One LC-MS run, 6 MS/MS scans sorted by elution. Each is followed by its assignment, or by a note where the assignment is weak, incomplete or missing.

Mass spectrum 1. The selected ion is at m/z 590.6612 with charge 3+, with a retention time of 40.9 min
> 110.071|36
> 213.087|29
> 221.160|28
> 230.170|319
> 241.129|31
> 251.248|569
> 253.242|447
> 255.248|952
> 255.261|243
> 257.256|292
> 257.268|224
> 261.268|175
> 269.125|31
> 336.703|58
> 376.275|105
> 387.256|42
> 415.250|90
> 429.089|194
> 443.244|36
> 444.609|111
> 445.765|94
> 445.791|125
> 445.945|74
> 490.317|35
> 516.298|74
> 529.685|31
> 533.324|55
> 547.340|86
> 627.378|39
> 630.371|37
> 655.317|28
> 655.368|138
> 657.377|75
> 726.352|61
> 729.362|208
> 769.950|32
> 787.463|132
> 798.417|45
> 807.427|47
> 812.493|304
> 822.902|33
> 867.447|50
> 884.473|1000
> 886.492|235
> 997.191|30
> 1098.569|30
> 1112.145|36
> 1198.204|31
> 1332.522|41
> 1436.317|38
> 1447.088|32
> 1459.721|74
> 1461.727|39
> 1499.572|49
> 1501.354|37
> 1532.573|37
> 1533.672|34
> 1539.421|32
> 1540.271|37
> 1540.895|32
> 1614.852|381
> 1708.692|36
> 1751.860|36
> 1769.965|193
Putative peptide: [TMT6plex]-GGATRPN[Deamidated]GPNAGNK[TMT6plex]
Chance of being right: 0.98
Fragment annotation:
> 110.071|36 <none>
> 213.087|29 <none>
> 221.160|28 <none>
> 230.170|319 <tag ion>
> 241.129|31 <none>
> 251.248|569 <none>
> 253.242|447 <none>
> 255.248|952 <none>
> 255.261|243 <none>
> 257.256|292 <none>
> 257.268|224 <none>
> 261.268|175 <none>
> 269.125|31 <internal-GPN>
> 336.703|58 <b5^2>
> 376.275|105 <y1>
> 387.256|42 <a3>
> 415.250|90 <b3>
> 429.089|194 <none>
> 443.244|36 <none>
> 444.609|111 <none>
> 445.765|94 <none>
> 445.791|125 <none>
> 445.945|74 <none>
> 490.317|35 <y2>
> 516.298|74 <b4>
> 529.685|31 <none>
> 533.324|55 <none>
> 547.340|86 <y3>
> 627.378|39 <none>
> 630.371|37 <none>
> 655.317|28 <none>
> 655.368|138 <b5-NH3>
> 657.377|75 <none>
> 726.352|61 <none>
> 729.362|208 <none>
> 769.950|32 <none>
> 787.463|132 <none>
> 798.417|45 <none>
> 807.427|47 <none>
> 812.493|304 <none>
> 822.902|33 <none>
> 867.447|50 <b7-NH3>
> 884.473|1000 <b7>
> 886.492|235 <y7>
> 997.191|30 <none>
> 1098.569|30 <y9>
> 1112.145|36 <none>
> 1198.204|31 <none>
> 1332.522|41 <none>
> 1436.317|38 <none>
> 1447.088|32 <none>
> 1459.721|74 <none>
> 1461.727|39 <none>
> 1499.572|49 <none>
> 1501.354|37 <none>
> 1532.573|37 <none>
> 1533.672|34 <none>
> 1539.421|32 <none>
> 1540.271|37 <none>
> 1540.895|32 <none>
> 1614.852|381 <none>
> 1708.692|36 <none>
> 1751.860|36 <none>
> 1769.965|193 <parent>

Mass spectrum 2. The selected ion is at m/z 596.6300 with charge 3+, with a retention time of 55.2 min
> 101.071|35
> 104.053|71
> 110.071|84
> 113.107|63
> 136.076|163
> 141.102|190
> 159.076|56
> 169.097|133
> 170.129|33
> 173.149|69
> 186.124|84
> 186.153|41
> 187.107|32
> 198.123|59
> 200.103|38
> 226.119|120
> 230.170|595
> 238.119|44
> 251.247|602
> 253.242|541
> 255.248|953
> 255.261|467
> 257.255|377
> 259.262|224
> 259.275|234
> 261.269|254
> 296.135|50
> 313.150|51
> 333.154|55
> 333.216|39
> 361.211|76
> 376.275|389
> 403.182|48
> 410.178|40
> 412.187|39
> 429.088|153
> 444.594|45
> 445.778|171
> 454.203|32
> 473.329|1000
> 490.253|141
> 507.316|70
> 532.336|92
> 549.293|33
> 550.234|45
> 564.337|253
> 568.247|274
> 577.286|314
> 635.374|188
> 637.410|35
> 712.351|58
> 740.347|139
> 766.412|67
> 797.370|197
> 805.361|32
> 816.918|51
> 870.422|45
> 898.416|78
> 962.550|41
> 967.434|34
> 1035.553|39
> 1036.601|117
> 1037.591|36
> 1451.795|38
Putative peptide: SAHGTNPASAQMAGMK[TMT6plex]
Chance of being right: 0.99
Fragment annotation:
> 101.071|35 <immonium Q>
> 104.053|71 <immonium M>
> 110.071|84 <immonium H>
> 113.107|63 <none>
> 136.076|163 <none>
> 141.102|190 <none>
> 159.076|56 <b2>
> 169.097|133 <none>
> 170.129|33 <none>
> 173.149|69 <none>
> 186.124|84 <none>
> 186.153|41 <none>
> 187.107|32 <none>
> 198.123|59 <none>
> 200.103|38 <none>
> 226.119|120 <none>
> 230.170|595 <tag ion>
> 238.119|44 <none>
> 251.247|602 <none>
> 253.242|541 <none>
> 255.248|953 <none>
> 255.261|467 <none>
> 257.255|377 <none>
> 259.262|224 <none>
> 259.275|234 <none>
> 261.269|254 <none>
> 296.135|50 <b3>
> 313.150|51 <none>
> 333.154|55 <b7^2>
> 333.216|39 <none>
> 361.211|76 <none>
> 376.275|389 <y1>
> 403.182|48 <b9-H2O^2>
> 410.178|40 <none>
> 412.187|39 <b9^2>
> 429.088|153 <none>
> 444.594|45 <none>
> 445.778|171 <none>
> 454.203|32 <b5>
> 473.329|1000 <none>
> 490.253|141 <none>
> 507.316|70 <y2>
> 532.336|92 <none>
> 549.293|33 <none>
> 550.234|45 <b6-H2O>
> 564.337|253 <y3>
> 568.247|274 <b6>
> 577.286|314 <none>
> 635.374|188 <y4>
> 637.410|35 <none>
> 712.351|58 <none>
> 740.347|139 <none>
> 766.412|67 <y5>
> 797.370|197 <none>
> 805.361|32 <b9-H2O>
> 816.918|51 <none>
> 870.422|45 <none>
> 898.416|78 <none>
> 962.550|41 <none>
> 967.434|34 <none>
> 1035.553|39 <none>
> 1036.601|117 <none>
> 1037.591|36 <none>
> 1451.795|38 <none>

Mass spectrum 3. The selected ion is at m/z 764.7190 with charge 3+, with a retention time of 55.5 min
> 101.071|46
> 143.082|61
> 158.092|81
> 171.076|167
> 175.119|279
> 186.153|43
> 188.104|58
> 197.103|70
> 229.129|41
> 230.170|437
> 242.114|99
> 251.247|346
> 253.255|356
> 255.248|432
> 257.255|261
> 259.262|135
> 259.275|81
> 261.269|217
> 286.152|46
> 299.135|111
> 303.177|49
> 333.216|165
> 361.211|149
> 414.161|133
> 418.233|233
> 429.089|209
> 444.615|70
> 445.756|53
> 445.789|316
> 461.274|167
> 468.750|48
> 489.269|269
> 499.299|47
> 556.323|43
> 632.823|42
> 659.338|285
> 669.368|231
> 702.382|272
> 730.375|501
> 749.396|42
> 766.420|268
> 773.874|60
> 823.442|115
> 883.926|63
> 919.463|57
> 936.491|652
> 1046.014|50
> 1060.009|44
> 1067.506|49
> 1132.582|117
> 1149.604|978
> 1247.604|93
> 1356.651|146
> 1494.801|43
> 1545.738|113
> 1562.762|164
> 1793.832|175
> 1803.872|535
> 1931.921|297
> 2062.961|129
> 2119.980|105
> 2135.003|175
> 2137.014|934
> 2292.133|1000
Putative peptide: [TMT6plex]-MGAP[Oxidation]GAP[Oxidation]GQDGRP[Oxidation]GPP[Oxidation]GPVGAR
Chance of being right: 0.75
Fragment annotation:
> 101.071|46 <immonium Q>
> 143.082|61 <internal-P[Oxidation]G-CO>
> 158.092|81 <y1-NH3>
> 171.076|167 <internal-P[Oxidation]G>
> 175.119|279 <y1>
> 186.153|43 <none>
> 188.104|58 <none>
> 197.103|70 <none>
> 229.129|41 <y2-NH3>
> 230.170|437 <tag ion>
> 242.114|99 <internal-GAP[Oxidation]>
> 251.247|346 <none>
> 253.255|356 <none>
> 255.248|432 <none>
> 257.255|261 <none>
> 259.262|135 <none>
> 259.275|81 <none>
> 261.269|217 <none>
> 286.152|46 <y3-NH3>
> 299.135|111 <internal-P[Oxidation]GQ>
> 303.177|49 <y3>
> 333.216|165 <a1>
> 361.211|149 <b1>
> 414.161|133 <internal-P[Oxidation]GQD>
> 418.233|233 <b2>
> 429.089|209 <none>
> 444.615|70 <none>
> 445.756|53 <none>
> 445.789|316 <none>
> 461.274|167 <a3>
> 468.750|48 <y10^2>
> 489.269|269 <b3>
> 499.299|47 <y5>
> 556.323|43 <y6>
> 632.823|42 <y13^2>
> 659.338|285 <b5>
> 669.368|231 <y7>
> 702.382|272 <a6>
> 730.375|501 <b6>
> 749.396|42 <y8-NH3>
> 766.420|268 <y8>
> 773.874|60 <none>
> 823.442|115 <y9>
> 883.926|63 <none>
> 919.463|57 <y10-NH3>
> 936.491|652 <y10>
> 1046.014|50 <none>
> 1060.009|44 <none>
> 1067.506|49 <none>
> 1132.582|117 <y12-NH3>
> 1149.604|978 <y12>
> 1247.604|93 <y13-NH3>
> 1356.651|146 <b12>
> 1494.801|43 <none>
> 1545.738|113 <y16-NH3>
> 1562.762|164 <y16>
> 1793.832|175 <b17>
> 1803.872|535 <y19>
> 1931.921|297 <y21>
> 2062.961|129 <none>
> 2119.980|105 <none>
> 2135.003|175 <none>
> 2137.014|934 <none>
> 2292.133|1000 <parent>

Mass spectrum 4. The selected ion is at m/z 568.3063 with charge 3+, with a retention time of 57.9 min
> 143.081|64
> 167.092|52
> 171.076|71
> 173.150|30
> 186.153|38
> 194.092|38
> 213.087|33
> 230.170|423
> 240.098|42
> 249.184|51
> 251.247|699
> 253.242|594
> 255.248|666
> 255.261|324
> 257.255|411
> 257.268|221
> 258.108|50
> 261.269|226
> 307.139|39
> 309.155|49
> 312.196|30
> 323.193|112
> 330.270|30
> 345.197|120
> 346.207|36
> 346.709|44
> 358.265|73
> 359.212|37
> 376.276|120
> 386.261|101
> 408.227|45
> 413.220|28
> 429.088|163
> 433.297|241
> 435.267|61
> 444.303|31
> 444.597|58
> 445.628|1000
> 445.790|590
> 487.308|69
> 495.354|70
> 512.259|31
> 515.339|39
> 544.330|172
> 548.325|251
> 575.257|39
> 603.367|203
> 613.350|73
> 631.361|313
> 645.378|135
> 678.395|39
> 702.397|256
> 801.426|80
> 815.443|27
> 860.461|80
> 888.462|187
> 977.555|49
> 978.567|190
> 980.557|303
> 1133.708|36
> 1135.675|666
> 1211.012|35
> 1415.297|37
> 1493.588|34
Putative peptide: [TMT6plex]-GVTGSP[Oxidation]GSP[Oxidation]GPDGK[TMT6plex]
Chance of being right: 0.75
Fragment annotation:
> 143.081|64 <none>
> 167.092|52 <none>
> 171.076|71 <none>
> 173.150|30 <none>
> 186.153|38 <none>
> 194.092|38 <none>
> 213.087|33 <none>
> 230.170|423 <tag ion>
> 240.098|42 <internal-GSP[Oxidation]-H2O>
> 249.184|51 <none>
> 251.247|699 <none>
> 253.242|594 <none>
> 255.248|666 <none>
> 255.261|324 <none>
> 257.255|411 <none>
> 257.268|221 <none>
> 258.108|50 <internal-GSP[Oxidation]>
> 261.269|226 <none>
> 307.139|39 <none>
> 309.155|49 <none>
> 312.196|30 <none>
> 323.193|112 <y4^2>
> 330.270|30 <none>
> 345.197|120 <none>
> 346.207|36 <none>
> 346.709|44 <none>
> 358.265|73 <a2>
> 359.212|37 <none>
> 376.276|120 <y1>
> 386.261|101 <b2>
> 408.227|45 <y6^2>
> 413.220|28 <none>
> 429.088|163 <none>
> 433.297|241 <y2>
> 435.267|61 <none>
> 444.303|31 <none>
> 444.597|58 <none>
> 445.628|1000 <none>
> 445.790|590 <none>
> 487.308|69 <b3>
> 495.354|70 <none>
> 512.259|31 <none>
> 515.339|39 <none>
> 544.330|172 <b4>
> 548.325|251 <y3>
> 575.257|39 <none>
> 603.367|203 <a5>
> 613.350|73 <b5-H2O>
> 631.361|313 <b5>
> 645.378|135 <y4>
> 678.395|39 <none>
> 702.397|256 <y5>
> 801.426|80 <b7>
> 815.443|27 <y6>
> 860.461|80 <none>
> 888.462|187 <b8>
> 977.555|49 <none>
> 978.567|190 <none>
> 980.557|303 <none>
> 1133.708|36 <none>
> 1135.675|666 <none>
> 1211.012|35 <none>
> 1415.297|37 <none>
> 1493.588|34 <none>

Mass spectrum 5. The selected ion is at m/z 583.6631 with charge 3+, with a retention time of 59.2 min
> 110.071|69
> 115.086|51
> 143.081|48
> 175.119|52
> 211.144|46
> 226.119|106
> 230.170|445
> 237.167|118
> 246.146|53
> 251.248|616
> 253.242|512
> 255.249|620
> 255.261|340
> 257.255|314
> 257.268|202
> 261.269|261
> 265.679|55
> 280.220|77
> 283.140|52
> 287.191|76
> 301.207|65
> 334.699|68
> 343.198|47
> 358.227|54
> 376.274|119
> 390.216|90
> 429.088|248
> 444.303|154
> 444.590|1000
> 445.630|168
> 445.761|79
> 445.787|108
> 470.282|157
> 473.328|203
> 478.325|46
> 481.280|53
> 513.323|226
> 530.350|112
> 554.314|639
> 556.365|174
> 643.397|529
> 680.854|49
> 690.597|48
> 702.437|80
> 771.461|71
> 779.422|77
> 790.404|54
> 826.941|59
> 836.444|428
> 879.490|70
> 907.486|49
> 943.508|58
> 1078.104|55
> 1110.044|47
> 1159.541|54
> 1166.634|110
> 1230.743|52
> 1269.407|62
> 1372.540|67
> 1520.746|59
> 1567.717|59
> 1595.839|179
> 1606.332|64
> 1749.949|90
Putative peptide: [TMT6plex]-GPP[Oxidation]GPQGAAGAP[Oxidation]GPK[TMT6plex]
Chance of being right: 0.70
Fragment annotation:
> 110.071|69 <none>
> 115.086|51 <none>
> 143.081|48 <none>
> 175.119|52 <none>
> 211.144|46 <none>
> 226.119|106 <none>
> 230.170|445 <tag ion>
> 237.167|118 <y2^2>
> 246.146|53 <none>
> 251.248|616 <none>
> 253.242|512 <none>
> 255.249|620 <none>
> 255.261|340 <none>
> 257.255|314 <none>
> 257.268|202 <none>
> 261.269|261 <none>
> 265.679|55 <y3^2>
> 280.220|77 <none>
> 283.140|52 <internal-GPQ>
> 287.191|76 <b1>
> 301.207|65 <none>
> 334.699|68 <none>
> 343.198|47 <none>
> 358.227|54 <none>
> 376.274|119 <y1>
> 390.216|90 <none>
> 429.088|248 <none>
> 444.303|154 <none>
> 444.590|1000 <none>
> 445.630|168 <none>
> 445.761|79 <none>
> 445.787|108 <none>
> 470.282|157 <none>
> 473.328|203 <y2>
> 478.325|46 <none>
> 481.280|53 <none>
> 513.323|226 <y3-NH3>
> 530.350|112 <y3>
> 554.314|639 <b4>
> 556.365|174 <none>
> 643.397|529 <y4>
> 680.854|49 <none>
> 690.597|48 <none>
> 702.437|80 <none>
> 771.461|71 <y6>
> 779.422|77 <b6>
> 790.404|54 <none>
> 826.941|59 <none>
> 836.444|428 <b7>
> 879.490|70 <a8>
> 907.486|49 <b8>
> 943.508|58 <none>
> 1078.104|55 <none>
> 1110.044|47 <none>
> 1159.541|54 <none>
> 1166.634|110 <none>
> 1230.743|52 <none>
> 1269.407|62 <none>
> 1372.540|67 <none>
> 1520.746|59 <none>
> 1567.717|59 <none>
> 1595.839|179 <none>
> 1606.332|64 <none>
> 1749.949|90 <none>

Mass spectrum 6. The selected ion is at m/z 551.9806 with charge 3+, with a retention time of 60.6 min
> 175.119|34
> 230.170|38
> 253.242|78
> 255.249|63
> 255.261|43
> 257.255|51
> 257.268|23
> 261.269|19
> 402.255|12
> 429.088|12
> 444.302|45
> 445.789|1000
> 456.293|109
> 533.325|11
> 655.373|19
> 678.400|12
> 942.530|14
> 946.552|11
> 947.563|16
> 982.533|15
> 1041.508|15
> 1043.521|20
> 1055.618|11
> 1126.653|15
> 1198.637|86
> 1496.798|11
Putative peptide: [TMT6plex]-ATNRPNSIDPALR
Chance of being right: 0.80
Fragment annotation:
> 175.119|34 <y1>
> 230.170|38 <tag ion>
> 253.242|78 <none>
> 255.249|63 <none>
> 255.261|43 <none>
> 257.255|51 <none>
> 257.268|23 <none>
> 261.269|19 <none>
> 402.255|12 <b2>
> 429.088|12 <none>
> 444.302|45 <none>
> 445.789|1000 <none>
> 456.293|109 <y4>
> 533.325|11 <none>
> 655.373|19 <b4-NH3>
> 678.400|12 <none>
> 942.530|14 <none>
> 946.552|11 <none>
> 947.563|16 <none>
> 982.533|15 <y9>
> 1041.508|15 <none>
> 1043.521|20 <none>
> 1055.618|11 <none>
> 1126.653|15 <none>
> 1198.637|86 <b9>
> 1496.798|11 <none>

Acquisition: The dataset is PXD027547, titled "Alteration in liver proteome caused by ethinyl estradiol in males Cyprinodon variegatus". Origin (species): Cyprinodon variegatus. Sample details: run type: fraction series; material: liver; sex: male; TMT mix: 5 ethinyl estradiol 100 ng/L pools and 5 solvent control (DMSO) pools; time: 7 days exposure. The digestion used trypsin. Spectrometer: LTQ Orbitrap Elite.